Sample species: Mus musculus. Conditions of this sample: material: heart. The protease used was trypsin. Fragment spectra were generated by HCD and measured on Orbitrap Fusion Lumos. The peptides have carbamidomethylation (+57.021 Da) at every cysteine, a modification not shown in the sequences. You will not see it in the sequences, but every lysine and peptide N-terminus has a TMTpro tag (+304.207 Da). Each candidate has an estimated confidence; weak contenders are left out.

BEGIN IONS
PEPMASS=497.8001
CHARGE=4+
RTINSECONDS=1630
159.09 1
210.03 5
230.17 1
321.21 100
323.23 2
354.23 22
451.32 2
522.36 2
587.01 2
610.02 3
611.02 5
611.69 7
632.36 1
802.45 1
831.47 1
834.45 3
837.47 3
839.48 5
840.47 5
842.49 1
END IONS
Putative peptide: KEREEWAK (good)
Mods: only the fixed ones | Theoretical neutral mass: 1987.1672 Da | Matched intensity: 6% | Bonds covered: 3 of 7 | Protein match: Cytochrome b-c1 complex subunit 7 (Uqcrb, Q9D855) | Residues: 103-110 | Organism: Mus musculus | Neutral mass: 1987.171 Da | Order taken from the database: K1-E4, E5-W6
Fragment ions: 159.09 -> imm. W, 451.32 -> y1, 522.36 -> y2, 632.36 -> b5-NH3++, 837.47 -> y4